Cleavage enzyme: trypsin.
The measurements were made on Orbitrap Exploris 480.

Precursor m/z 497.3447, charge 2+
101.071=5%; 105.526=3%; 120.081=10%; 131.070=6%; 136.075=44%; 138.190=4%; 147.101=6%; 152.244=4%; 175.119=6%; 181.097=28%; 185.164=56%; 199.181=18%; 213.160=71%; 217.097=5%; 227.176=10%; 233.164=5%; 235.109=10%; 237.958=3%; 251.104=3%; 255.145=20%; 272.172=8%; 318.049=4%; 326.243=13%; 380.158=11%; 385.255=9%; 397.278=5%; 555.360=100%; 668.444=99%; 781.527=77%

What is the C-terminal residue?
Arginine (R)

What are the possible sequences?
VLILGLLPR
Chance of being right: 0.99

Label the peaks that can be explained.
y1+ (175.12), a2+ (185.16), internal LI-CO (199.18), b2+ (213.16), internal LI (227.18), y2-NH3+ (255.15), y2+ (272.17), b3+ (326.24), y3+ (385.26), internal LILG (397.28), y5+ (555.36), y6+ (668.44), y7+ (781.53)

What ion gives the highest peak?
What appears at m/z 555.360 is y5+, namely the last 5 residues (GLLPR), charge 1+.

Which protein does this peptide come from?
Platelet-activating factor acetylhydrolase IB subunit alpha1 (EOD39_18396, A0A444V106, Acipenser ruthenus), residues 134 to 142; number of other genes with the same peptide: 1.

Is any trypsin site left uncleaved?
There are none.